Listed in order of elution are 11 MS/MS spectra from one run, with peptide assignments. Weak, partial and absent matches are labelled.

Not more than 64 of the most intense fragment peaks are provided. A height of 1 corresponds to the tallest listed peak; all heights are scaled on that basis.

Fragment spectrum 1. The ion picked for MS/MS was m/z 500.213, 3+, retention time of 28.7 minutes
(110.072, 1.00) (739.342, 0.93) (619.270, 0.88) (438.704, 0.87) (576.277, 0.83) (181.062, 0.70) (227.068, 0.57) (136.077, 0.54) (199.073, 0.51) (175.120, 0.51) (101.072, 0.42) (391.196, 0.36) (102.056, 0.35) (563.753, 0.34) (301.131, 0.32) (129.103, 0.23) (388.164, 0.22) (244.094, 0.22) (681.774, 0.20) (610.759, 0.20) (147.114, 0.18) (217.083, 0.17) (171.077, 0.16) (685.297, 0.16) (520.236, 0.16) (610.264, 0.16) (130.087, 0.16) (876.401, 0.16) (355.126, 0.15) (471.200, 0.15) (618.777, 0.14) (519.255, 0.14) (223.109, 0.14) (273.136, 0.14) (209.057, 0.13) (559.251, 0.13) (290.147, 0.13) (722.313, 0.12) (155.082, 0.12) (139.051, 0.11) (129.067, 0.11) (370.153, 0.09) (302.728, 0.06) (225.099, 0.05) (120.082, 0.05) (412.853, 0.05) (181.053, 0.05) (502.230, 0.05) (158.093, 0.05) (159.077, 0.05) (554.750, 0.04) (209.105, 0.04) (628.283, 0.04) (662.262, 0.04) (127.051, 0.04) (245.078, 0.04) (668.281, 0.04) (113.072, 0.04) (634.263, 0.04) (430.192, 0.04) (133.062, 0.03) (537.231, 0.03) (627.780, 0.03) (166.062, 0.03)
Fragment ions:
175.120  y1 +R
290.147  y2 +D
391.196  y3 +T
519.255  y4 +Q
576.277  y5 +G
739.342  y6 +Y
876.401  y7 +H
438.704  y7++
520.236  y8++ +Y
563.753  y9++ +S
627.780  y10++ +Q
685.297  y11++ +D
245.078  b2 +Q[Deamidated]D
158.093  y1-NH3
502.230  y4-NH3
559.251  y5-NH3
722.313  y6-NH3
430.192  y7-NH3++
554.750  y9-H2O++
618.777  y10-H2O++
619.270  y10-NH3++
227.068  b2-H2O
355.126  b3-H2O
102.056  a1
217.083  a2
244.094  int(DQ)
273.136  int(YH-CO)
301.131  int(YH)
370.153  int(SYH-H2O)
388.164  int(SYH)
101.072  immonium Q
110.072  immonium H
136.077  immonium Y
628.283  y10++ M+1
Best candidate: Q[Deamidated]DQSYHYGQTDR, good / QDQ[Deamidated]SYHYGQTDR, speculative
Share of listed intensity explained: 73%; Species: Homo sapiens

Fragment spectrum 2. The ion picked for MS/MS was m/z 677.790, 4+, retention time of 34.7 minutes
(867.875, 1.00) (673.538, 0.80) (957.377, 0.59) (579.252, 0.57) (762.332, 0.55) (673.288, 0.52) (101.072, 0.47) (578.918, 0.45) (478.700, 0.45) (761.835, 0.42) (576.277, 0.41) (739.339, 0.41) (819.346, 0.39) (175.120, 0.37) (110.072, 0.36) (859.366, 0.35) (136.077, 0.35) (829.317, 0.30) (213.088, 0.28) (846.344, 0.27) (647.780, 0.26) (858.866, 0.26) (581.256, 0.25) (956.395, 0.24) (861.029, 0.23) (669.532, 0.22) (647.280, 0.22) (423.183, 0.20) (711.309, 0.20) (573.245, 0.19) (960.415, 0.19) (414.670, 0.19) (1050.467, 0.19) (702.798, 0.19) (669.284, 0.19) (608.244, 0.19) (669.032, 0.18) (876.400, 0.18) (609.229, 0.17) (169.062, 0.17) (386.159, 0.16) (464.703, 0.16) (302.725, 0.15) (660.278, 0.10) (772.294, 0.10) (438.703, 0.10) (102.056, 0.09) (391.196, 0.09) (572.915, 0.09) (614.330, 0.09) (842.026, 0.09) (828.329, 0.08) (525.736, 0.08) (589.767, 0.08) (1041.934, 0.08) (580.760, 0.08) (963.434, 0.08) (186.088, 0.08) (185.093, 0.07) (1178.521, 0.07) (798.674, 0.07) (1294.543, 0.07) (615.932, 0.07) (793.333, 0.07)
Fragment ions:
175.120  y1 +R
391.196  y3 +TD
576.277  y5 +GQ
739.339  y6 +Y
876.400  y7 +H
438.703  y7++
963.434  y8 +S
1050.467  y9 +S
525.736  y9++
1178.521  y10 +Q
589.767  y10++
647.280  y11++ +D
711.309  y12++ +Q
761.835  y13++ +T
819.346  y14++ +D
867.875  y15++ +P
578.918  y15+++
960.415  y17++ +GQ
798.674  y21+++
186.088  b2 +QG
846.344  b8
859.366  y7-NH3
580.760  y10-H2O++
581.256  y10-NH3++
702.798  y12-NH3++
858.866  y15-H2O++
169.062  b2-NH3
608.244  b6-H2O
609.229  b6-NH3
772.294  b7-NH3
386.159  b7-H2O++
828.329  b8-H2O
829.317  b8-NH3
414.670  b8-H2O++
956.395  b9-H2O
957.377  b9-NH3
478.700  b9-H2O++
101.072  a1
673.288  parent-H2O++++
673.538  parent-NH3++++
185.093  int(PD-CO)
213.088  int(PD)
110.072  immonium H
136.077  immonium Y
579.252  y15+++ M+1
647.780  y11++ M+1
762.332  y13++ M+1
Best candidate: QGQ[Deamidated]SSHYGQPDTQDQSSHYGQTDR, good
Share of listed intensity explained: 85%; Species: Homo sapiens

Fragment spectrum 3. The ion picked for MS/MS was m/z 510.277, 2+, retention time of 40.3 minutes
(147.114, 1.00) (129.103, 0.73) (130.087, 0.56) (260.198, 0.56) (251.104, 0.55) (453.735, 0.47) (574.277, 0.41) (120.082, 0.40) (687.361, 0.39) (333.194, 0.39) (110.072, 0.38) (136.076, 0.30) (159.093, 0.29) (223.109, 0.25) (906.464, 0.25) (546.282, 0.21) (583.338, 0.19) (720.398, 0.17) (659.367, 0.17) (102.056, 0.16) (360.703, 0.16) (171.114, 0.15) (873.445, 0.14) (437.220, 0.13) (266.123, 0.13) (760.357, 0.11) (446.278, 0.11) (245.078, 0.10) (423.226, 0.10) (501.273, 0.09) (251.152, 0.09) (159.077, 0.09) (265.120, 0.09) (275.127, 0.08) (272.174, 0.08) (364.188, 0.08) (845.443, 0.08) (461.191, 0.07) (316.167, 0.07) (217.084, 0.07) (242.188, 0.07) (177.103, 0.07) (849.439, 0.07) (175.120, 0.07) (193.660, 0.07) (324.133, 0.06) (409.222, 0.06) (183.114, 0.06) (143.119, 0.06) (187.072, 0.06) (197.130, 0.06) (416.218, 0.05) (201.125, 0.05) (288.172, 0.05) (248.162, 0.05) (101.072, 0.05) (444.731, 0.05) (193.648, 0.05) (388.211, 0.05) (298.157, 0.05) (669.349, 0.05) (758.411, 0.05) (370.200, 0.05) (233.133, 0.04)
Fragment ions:
147.114  y1 +K
333.194  y2 +W
446.278  y3 +L
583.338  y4 +H
720.398  y5 +H
360.703  y5++
849.439  y6 +E
906.464  y7 +G
453.735  y7++
171.114  b2 +LG
437.220  b4 +EH
574.277  b5 +H
687.361  b6 +L
873.445  b7 +W
129.103  y1-H2O
130.087  y1-NH3
316.167  y2-NH3
416.218  y6-H2O++
444.731  y7-H2O++
669.349  b6-H2O
143.119  a2
409.222  a4
546.282  a5
659.367  a6
845.443  a7
501.273  parent-H2O++
159.077  int(GE-CO)
187.072  int(GE)
251.152  int(HL)
275.127  int(HH)
324.133  int(GEH)
388.211  int(HHL)
461.191  int(GEHH)
102.056  immonium E
110.072  immonium H
159.093  immonium W
Best candidate: LGEHHLWK, firm
Share of listed intensity explained: 67%; Species: Homo sapiens

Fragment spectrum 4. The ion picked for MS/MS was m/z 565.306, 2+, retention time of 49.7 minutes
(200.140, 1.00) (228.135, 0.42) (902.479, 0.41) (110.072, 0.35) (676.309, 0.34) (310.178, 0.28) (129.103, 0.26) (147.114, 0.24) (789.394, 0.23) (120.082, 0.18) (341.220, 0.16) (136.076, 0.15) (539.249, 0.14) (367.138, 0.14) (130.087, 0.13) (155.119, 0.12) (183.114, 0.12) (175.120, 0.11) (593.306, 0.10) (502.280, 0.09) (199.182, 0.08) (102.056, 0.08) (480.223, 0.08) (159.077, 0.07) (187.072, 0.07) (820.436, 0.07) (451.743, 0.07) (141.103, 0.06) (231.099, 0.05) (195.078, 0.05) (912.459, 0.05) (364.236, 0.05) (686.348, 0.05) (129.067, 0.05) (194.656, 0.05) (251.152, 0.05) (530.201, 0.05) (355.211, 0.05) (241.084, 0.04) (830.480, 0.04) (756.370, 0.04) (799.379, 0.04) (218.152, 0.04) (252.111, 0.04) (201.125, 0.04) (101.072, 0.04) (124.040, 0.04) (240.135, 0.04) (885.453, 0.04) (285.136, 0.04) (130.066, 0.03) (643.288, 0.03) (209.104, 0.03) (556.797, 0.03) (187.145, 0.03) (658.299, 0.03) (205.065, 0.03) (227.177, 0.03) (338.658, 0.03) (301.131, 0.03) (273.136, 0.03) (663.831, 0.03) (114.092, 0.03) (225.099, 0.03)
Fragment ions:
147.114  y1 +K
310.178  y2 +Y
539.249  y4 +NN[Deamidated]
676.309  y5 +H
338.658  y5++
789.394  y6 +I
902.479  y7 +L
451.743  y7++
228.135  b2 +NI
341.220  b3 +L
820.436  b7
129.103  y1-H2O
130.087  y1-NH3
885.453  y7-NH3
200.140  a2
556.797  parent-NH3++
199.182  int(IL-CO)
227.177  int(IL)
251.152  int(IH)
252.111  int(HN)
364.236  int(LIH)
367.138  int(HNN[Deamidated])
480.223  int(IHNN[Deamidated])
530.201  int(HNN[Deamidated]Y)
110.072  immonium H
136.076  immonium Y
Best candidate: NILIHNN[Deamidated]YK, tentative / NILIHN[Deamidated]NYK, tentative
Species: Homo sapiens

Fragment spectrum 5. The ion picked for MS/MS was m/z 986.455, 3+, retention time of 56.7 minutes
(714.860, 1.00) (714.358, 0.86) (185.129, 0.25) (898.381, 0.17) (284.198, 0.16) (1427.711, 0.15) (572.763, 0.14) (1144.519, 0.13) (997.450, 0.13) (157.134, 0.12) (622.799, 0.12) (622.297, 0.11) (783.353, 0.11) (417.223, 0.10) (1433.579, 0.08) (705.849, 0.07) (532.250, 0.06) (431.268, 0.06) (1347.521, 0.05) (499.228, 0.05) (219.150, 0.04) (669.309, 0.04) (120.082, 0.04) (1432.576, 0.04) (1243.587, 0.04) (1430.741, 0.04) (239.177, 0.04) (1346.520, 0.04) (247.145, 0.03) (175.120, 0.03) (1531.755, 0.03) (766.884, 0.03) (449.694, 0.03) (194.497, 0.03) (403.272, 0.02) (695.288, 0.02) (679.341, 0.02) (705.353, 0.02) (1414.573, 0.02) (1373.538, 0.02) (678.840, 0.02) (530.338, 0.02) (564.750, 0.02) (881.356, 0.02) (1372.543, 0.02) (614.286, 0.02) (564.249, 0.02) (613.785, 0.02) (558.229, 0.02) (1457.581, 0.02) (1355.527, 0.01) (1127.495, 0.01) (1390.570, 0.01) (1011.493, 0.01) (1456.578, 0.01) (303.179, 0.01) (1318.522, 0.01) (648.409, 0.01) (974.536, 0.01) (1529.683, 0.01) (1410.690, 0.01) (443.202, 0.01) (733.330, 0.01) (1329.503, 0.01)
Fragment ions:
175.120  y1 +R
303.179  y2 +Q
417.223  y3 +N
532.250  y4 +D
669.309  y5 +H
783.353  y6 +N
898.381  y7 +D
449.694  y7++
997.450  y8 +V
499.228  y8++
1144.519  y9 +F
572.763  y9++
1243.587  y10 +V
622.297  y10++
678.840  y11++ +L
1427.711  y12 +A
714.358  y12++
881.356  y7-NH3
1127.495  y9-NH3
564.249  y9-NH3++
613.785  y10-NH3++
1410.690  y12-NH3
705.353  y12-H2O++
705.849  y12-NH3++
157.134  int(AL-CO)
185.129  int(AL)
219.150  int(FV-CO)
247.145  int(FV)
284.198  int(ALV)
431.268  int(ALVF)
120.082  immonium F
564.750  y9-NH3++ M+1
614.286  y10-NH3++ M+1
622.799  y10++ M+1
679.341  y11++ M+1
714.860  y12++ M+1
Best candidate: [Acetyl]-NWGEGWGFVPSDRALVFVDNHDNQR, good
Share of listed intensity explained: 87%; Species: Homo sapiens

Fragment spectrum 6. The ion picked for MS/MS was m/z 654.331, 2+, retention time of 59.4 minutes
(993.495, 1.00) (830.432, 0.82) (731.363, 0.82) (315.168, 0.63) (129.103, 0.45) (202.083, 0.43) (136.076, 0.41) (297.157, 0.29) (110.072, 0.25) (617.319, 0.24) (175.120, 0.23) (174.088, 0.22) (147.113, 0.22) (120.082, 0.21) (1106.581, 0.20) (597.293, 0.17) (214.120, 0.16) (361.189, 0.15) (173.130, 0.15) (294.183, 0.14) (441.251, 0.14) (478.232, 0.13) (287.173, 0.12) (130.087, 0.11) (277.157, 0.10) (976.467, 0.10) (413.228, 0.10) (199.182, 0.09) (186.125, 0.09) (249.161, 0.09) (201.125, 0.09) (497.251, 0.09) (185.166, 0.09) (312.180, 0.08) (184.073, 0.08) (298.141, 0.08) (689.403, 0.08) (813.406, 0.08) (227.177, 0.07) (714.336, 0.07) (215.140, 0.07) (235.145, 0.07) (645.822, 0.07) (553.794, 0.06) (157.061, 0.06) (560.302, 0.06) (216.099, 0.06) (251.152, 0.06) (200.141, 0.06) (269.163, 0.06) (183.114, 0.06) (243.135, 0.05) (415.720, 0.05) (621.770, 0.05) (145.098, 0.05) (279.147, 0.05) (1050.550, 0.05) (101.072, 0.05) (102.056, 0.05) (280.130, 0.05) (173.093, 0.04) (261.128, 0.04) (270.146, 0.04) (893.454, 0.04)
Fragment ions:
175.120  y1 +R
312.180  y2 +H
413.228  y3 +T
560.302  y4 +F
617.319  y5 +G
731.363  y6 +N
830.432  y7 +V
415.720  y7++
993.495  y8 +Y
497.251  y8++
1106.581  y9 +L
553.794  y9++
202.083  b2 +NS
315.168  b3 +L
478.232  b4 +Y
714.336  y6-NH3
813.406  y7-NH3
976.467  y8-NH3
184.073  b2-H2O
297.157  b3-H2O
298.141  b3-NH3
174.088  a2
287.173  a3
645.822  parent-NH3++
173.130  int(SL-CO)
183.114  int(SL-H2O)
186.125  int(VN-CO)
201.125  int(SL)
214.120  int(VN)
249.161  int(LY-CO)
277.157  int(LY)
110.072  immonium H
120.082  immonium F
136.076  immonium Y
Best candidate: NSLYVNGFTHR, firm
Share of listed intensity explained: 74%; Species: Homo sapiens

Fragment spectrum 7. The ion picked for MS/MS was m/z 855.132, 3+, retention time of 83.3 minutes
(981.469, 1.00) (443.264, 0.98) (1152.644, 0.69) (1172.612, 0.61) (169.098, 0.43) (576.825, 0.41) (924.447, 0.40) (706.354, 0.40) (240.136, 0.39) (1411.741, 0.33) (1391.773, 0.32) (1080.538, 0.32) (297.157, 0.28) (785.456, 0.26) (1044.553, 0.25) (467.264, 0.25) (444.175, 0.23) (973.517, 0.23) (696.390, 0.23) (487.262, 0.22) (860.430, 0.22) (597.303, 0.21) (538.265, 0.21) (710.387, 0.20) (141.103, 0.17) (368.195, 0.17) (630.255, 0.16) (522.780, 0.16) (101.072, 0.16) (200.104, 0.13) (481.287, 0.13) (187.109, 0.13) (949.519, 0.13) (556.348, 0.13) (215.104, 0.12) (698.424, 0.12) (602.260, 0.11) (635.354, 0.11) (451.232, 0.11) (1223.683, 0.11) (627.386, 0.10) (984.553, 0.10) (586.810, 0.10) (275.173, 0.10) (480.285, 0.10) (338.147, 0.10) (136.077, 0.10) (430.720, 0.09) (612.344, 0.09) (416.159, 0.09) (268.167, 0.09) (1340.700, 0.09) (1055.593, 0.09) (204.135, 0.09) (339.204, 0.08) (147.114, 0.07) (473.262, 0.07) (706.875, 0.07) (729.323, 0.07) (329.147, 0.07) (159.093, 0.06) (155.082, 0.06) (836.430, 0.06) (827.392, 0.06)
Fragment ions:
147.114  y1 +K
204.135  y2 +G
275.173  y3 +A
443.264  y5 +PA
556.348  y6 +I
627.386  y7 +A
698.424  y8 +A
785.456  y9 +S
984.553  y11 +QA
1055.593  y12 +A
1152.644  y13 +P
576.825  y13++
1223.683  y14 +A
612.344  y14++
1391.773  y16 +PA
696.390  y16++
338.147  b3 +AQ[Deamidated]H
451.232  b4 +L
538.265  b5 +S
706.354  b7 +PA
860.430  b9 +PG
430.720  b9++
973.517  b10 +L
487.262  b10++
1044.553  b11 +A
522.780  b11++
1172.612  b12 +Q
586.810  b12++
1340.700  b14 +PA
1411.741  b15 +A
187.109  y2-NH3
141.103  int(PA-CO)
155.082  int(PG)
169.098  int(PA)
200.104  int(AQ)
240.136  int(PAA)
268.167  int(PGL)
297.157  int(AQP)
339.204  int(APGL)
368.195  int(AQPA)
467.264  int(PGLAQ)
101.072  immonium Q
Best candidate: AQ[Deamidated]HLSPAPGLAQPAAPAQASAAIPAAGK, firm
Share of listed intensity explained: 71%; Species: Homo sapiens

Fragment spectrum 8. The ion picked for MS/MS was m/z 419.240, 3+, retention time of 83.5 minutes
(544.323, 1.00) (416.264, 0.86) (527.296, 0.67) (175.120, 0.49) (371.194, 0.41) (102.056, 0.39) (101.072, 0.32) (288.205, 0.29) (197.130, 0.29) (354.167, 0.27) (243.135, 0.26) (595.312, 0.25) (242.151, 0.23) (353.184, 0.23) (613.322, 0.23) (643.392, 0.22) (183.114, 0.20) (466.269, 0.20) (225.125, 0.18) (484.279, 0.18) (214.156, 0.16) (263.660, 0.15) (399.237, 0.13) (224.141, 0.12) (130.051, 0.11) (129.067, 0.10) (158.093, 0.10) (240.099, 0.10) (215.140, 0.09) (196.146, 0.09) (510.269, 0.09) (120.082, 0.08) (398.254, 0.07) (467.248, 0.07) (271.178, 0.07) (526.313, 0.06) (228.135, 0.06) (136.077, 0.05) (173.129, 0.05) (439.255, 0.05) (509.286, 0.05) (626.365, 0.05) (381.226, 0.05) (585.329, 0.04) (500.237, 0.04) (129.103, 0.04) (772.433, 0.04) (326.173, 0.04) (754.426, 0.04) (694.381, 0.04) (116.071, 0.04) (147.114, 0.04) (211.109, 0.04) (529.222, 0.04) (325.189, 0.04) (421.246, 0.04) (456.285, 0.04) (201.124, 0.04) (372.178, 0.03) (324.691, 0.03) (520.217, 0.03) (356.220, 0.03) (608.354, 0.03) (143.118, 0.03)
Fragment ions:
175.120  y1 +R
288.205  y2 +L
416.264  y3 +Q
544.323  y4 +Q
643.392  y5 +V
772.433  y6 +E
242.151  b2 +QL
371.194  b3 +E
484.279  b4 +L
613.322  b5 +E
158.093  y1-NH3
271.178  y2-NH3
398.254  y3-H2O
399.237  y3-NH3
526.313  y4-H2O
527.296  y4-NH3
626.365  y5-NH3
754.426  y6-H2O
224.141  b2-H2O
225.125  b2-NH3
353.184  b3-H2O
354.167  b3-NH3
466.269  b4-H2O
467.248  b4-NH3
595.312  b5-H2O
694.381  b6-H2O
101.072  a1
214.156  a2
456.285  a4
585.329  a5
215.140  int(LE-CO)
228.135  int(VQ)
243.135  int(LE)
356.220  int(LEL)
372.178  int(ELE)
102.056  immonium E
Best candidate: QLELEVQQLR, firm
Share of listed intensity explained: 80%; Species: Homo sapiens

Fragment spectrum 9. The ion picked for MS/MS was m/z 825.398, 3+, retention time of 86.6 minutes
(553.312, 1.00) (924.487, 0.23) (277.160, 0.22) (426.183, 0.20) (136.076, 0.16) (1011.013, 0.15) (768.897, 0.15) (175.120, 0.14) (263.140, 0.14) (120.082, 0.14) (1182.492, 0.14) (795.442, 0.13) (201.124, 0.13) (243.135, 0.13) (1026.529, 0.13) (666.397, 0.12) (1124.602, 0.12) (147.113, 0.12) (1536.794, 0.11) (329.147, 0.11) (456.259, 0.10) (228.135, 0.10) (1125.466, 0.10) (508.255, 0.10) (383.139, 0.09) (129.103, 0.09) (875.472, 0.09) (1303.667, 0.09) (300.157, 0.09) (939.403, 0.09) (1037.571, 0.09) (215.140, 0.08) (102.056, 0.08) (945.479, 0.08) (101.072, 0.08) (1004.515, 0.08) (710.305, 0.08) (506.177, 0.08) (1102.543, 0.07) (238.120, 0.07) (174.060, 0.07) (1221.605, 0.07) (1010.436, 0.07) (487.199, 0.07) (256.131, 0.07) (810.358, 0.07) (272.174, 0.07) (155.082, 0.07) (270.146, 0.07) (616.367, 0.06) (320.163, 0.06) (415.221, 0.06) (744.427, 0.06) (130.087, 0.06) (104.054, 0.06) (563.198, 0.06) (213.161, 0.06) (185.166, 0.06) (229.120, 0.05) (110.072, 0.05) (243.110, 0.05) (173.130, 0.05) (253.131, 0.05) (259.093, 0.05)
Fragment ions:
175.120  y1 +R
272.174  y2 +P
456.259  y4 +PS
553.312  y5 +P
277.160  y5++
666.397  y6 +L
795.442  y7 +E
924.487  y8 +Q[Deamidated]
1037.571  y9 +L
1124.602  y10 +S
508.255  b5
810.358  b9
939.403  b10 +E
1010.436  b11 +A
1125.466  b12 +D
1182.492  b13 +G
710.305  b16-H2O++
102.056  a1
155.082  int(GP)
173.130  int(SL-CO)
201.124  int(SL)
215.140  int(LQ[Deamidated]-CO)
228.135  int(LGG)
238.120  int(PAS-H2O)
243.135  int(LQ[Deamidated])
256.131  int(PAS)
259.093  int(Q[Deamidated]E)
104.054  immonium M
110.072  immonium H
Best candidate: EGHALGGGMEADGPASLQ[Deamidated]ELPPSPR, firm
Share of listed intensity explained: 54%; Species: Homo sapiens

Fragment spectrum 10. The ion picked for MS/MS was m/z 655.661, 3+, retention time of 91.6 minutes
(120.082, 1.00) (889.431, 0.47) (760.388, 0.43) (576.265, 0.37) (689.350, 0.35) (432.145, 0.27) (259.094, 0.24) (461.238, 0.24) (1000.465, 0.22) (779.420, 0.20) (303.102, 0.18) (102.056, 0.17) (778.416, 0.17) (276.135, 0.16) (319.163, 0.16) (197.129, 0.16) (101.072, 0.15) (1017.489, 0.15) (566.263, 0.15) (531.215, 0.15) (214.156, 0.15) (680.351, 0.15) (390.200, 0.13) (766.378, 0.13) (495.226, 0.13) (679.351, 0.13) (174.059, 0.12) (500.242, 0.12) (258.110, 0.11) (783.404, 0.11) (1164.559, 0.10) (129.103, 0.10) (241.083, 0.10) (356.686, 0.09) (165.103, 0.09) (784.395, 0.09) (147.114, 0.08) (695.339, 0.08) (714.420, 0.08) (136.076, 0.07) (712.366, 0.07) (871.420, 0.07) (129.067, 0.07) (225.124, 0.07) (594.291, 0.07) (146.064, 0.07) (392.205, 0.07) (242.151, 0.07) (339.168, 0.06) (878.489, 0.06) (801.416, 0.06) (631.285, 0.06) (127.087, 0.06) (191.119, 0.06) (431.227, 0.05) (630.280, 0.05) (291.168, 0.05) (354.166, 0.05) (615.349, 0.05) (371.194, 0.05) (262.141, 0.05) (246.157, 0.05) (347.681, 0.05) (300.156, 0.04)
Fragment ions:
147.114  y1 +K
262.141  y2 +D
319.163  y3 +G
390.200  y4 +A
461.238  y5 +A
576.265  y6 +D
689.350  y7 +L
760.388  y8 +A
889.431  y9 +E
1017.489  y10 +Q
1164.559  y11 +F
242.151  b2 +QI
371.194  b3 +E
801.416  b7
129.103  y1-H2O
871.420  y9-H2O
1000.465  y10-NH3
500.242  y10-H2O++
225.124  b2-NH3
354.166  b3-NH3
712.366  b6-H2O
356.686  b6-H2O++
783.404  b7-H2O
392.205  b7-H2O++
594.291  b10-H2O++
101.072  a1
214.156  a2
129.067  int(AG)
258.110  int(QE)
276.135  int(FQ)
300.156  int(ALD)
431.227  int(SK[Carbamyl]TA)
102.056  immonium E
120.082  immonium F
Best candidate: QIESK[Carbamyl]TAFQEALDAAGDK, firm
Share of listed intensity explained: 63%; Species: Homo sapiens

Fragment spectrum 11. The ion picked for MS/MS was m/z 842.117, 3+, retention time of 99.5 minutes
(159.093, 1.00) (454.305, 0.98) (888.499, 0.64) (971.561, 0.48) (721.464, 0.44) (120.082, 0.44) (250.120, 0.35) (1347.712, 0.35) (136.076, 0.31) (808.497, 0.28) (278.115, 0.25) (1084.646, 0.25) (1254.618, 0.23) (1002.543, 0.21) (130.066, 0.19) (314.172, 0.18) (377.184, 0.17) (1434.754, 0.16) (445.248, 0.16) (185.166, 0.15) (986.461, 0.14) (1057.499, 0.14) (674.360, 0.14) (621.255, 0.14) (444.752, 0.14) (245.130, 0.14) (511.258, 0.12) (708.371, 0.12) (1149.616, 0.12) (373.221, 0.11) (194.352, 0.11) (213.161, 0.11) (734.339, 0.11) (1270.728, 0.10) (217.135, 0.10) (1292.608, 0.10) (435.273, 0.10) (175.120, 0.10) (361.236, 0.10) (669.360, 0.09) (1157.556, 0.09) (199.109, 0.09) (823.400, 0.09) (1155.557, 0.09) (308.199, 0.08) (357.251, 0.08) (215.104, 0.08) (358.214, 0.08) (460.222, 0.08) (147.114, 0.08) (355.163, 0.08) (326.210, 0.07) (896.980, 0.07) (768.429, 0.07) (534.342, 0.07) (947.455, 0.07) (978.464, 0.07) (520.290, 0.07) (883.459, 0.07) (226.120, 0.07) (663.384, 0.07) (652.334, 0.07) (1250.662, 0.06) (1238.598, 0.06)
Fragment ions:
147.114  y1 +K
357.251  y3 +PI
454.305  y4 +P
721.464  y7 +PGL
361.236  y7++
808.497  y8 +S
971.561  y9 +Y
1084.646  y10 +L
1270.728  y11 +W
215.104  b2 +VD
314.172  b3 +V
669.360  b6 +LNQ
768.429  b7 +V
883.459  b8 +D
1254.618  b11 +WNA
652.334  b6-NH3
185.166  int(VL-CO)
213.161  int(VL)
308.199  int(LPP)
136.076  immonium Y
159.093  immonium W
Best candidate: VDVLNQVDWNAWLYSPGLPPIK, firm
Share of listed intensity explained: 46%; Species: Homo sapiens

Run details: The sample originates from Homo sapiens. Digestion of the proteins employed trypsin. The technique used to fragment the peptides was HCD.